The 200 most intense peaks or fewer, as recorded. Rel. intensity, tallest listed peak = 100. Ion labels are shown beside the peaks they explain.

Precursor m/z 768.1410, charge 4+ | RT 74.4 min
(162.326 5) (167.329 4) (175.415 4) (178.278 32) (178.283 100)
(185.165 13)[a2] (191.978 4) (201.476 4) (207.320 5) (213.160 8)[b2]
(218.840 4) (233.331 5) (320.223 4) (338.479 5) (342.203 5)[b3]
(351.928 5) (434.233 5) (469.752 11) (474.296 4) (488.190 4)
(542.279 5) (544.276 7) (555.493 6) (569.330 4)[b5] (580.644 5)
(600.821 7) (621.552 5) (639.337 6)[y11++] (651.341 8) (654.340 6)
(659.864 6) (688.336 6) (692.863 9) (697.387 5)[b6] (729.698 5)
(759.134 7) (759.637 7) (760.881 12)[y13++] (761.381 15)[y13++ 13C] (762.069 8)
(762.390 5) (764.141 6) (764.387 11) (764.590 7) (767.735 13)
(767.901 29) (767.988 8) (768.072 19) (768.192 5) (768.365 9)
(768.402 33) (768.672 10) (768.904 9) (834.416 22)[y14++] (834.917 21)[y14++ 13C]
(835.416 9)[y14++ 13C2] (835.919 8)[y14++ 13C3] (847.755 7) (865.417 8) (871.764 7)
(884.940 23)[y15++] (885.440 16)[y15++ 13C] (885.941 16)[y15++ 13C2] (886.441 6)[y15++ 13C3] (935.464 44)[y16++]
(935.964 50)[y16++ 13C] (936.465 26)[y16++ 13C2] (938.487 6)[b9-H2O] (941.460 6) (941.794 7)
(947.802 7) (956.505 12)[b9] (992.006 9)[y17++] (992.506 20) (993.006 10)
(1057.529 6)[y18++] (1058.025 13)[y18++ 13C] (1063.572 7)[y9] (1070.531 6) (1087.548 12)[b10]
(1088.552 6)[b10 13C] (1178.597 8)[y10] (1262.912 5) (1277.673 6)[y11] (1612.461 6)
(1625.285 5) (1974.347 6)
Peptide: LVEVQQTSAMLTTFNEVDMTAVMNLRK, secure, 99%
PTMs: none; Calculated mass: 3068.5345 Da; Precursor error: +0.1 ppm; Backbone bonds with an ion: 13 of 26; Protein's organism: Bacillus subtilis; Stretches of unproven order: L1-V2, V4-Q5, T7-A9, N15-E16, M19-K27

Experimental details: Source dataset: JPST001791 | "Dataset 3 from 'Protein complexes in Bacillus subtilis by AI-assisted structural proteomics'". The sample was prepared from Bacillus subtilis subsp. subtilis str. 168. Sample details: strain: 168; material: cells, soluble proteome; treatment: in-cell crosslinking with DSSO; extract: crosslinked peptides enriched by cation exchange and size exclusion chromatography. Protease for the digest: trypsin. Spectra were acquired on Orbitrap Fusion Lumos.